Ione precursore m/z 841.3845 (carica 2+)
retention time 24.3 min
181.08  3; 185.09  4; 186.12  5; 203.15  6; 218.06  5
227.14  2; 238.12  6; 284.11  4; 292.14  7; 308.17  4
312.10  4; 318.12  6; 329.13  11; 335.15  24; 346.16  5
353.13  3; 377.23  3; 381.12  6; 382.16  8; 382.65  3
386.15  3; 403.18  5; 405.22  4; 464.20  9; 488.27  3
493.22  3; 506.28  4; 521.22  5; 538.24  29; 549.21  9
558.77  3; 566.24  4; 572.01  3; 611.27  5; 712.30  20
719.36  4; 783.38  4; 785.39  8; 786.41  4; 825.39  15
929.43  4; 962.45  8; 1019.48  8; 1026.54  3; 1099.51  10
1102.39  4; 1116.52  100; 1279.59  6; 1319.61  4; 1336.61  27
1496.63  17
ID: [Carbamidomethyl]-KC[Carbamidomethyl]GYPGHLTFEC[Carbamidomethyl]R
Assignment confidence: 75%
Not ruled out: K[Carbamidomethyl]C[Carbamidomethyl]GYPGHLTFEC[Carbamidomethyl]R, 10%
The site of the modification is ambiguous.
Protein match: Protein SREK1IP1 (SREK1IP1, Q8N9Q2)
Location: 17-29
Protein's organism: Homo sapiens
Precursor neutral mass: 1680.754 Da
Annotation (top candidate):
186.12	b1
218.06	int. C[Carbamidomethyl]G
292.14	int. PGH
308.17	int. GHL
318.12	y2-17
329.13	b2-17
335.15	y2
346.16	b2
381.12	int. C[Carbamidomethyl]GY
386.15	b3-17
403.18	b3
405.22	int. PGHL
464.20	y3
538.24	a4
549.21	b4-17
558.77	y9^2
566.24	b4
611.27	y4
712.30	y5
825.39	y6
962.45	y7
1019.48	y8
1099.51	y9-17
1116.52	y9
1279.59	y10
1319.61	y11-17
1336.61	y11
1496.63	y12

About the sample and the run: Enzyme: trypsin. Peptides were fragmented with HCD and the spectra were recorded on Q Exactive.